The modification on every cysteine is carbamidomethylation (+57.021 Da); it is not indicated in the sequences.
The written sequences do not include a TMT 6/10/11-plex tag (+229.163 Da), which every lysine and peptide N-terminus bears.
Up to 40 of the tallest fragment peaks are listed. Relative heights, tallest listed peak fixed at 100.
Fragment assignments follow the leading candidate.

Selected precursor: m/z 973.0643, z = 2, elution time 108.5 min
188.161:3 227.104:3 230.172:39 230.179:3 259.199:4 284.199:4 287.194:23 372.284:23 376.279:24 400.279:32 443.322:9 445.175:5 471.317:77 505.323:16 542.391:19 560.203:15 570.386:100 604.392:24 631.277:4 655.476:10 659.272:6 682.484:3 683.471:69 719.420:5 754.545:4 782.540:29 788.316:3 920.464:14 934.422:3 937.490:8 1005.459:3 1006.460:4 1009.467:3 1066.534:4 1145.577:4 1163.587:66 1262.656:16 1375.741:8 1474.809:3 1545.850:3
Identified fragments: 376.279: y1 +K; 505.323: y2 +E; 604.392: y3 +V; 719.420: y4 +D; 937.490: y5 +W(+31.99); 1066.534: y6 +E; 1163.587: y7 +P; 1262.656: y8 +V; 1375.741: y9 +I; 1474.809: y10 +V; 1545.850: y11 +A; 287.194: b1 +G; 400.279: b2 +I; 471.317: b3 +A; 570.386: b4 +V; 683.471: b5 +I; 782.540: b6 +V; 920.464: y5-NH3; 1145.577: y7-H2O; 259.199: a1; 372.284: a2; 443.322: a3; 542.391: a4; 655.476: a5; 754.545: a6; 227.104: int PE; 284.199: int IAV; 445.175: int PEW(+31.99); 560.203: int PEW(+31.99)D; 659.272: int PEW(+31.99)DV; 788.316: int PEW(+31.99)DVE; 230.172: intact tag
Possible peptides:
  GIAVIVPEW(+31.99)DVEK - 0.90
Formula: C84[13C]8H147N17[15N]2O26 | Theoretical neutral mass: 1944.0974 Da | Share of listed intensity explained: 96% | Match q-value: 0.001 | Neutral mass: 1944.114 Da

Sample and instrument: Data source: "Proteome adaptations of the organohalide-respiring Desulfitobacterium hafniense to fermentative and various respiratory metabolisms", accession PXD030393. The sample was prepared from Desulfitobacterium hafniense DCB-2. Sample details: strain: DCB-2; material: cells; extract: OFF-Gel peptide fraction; fraction: 01. Digest: trypsin. Acquired on Orbitrap Fusion Lumos with HCD.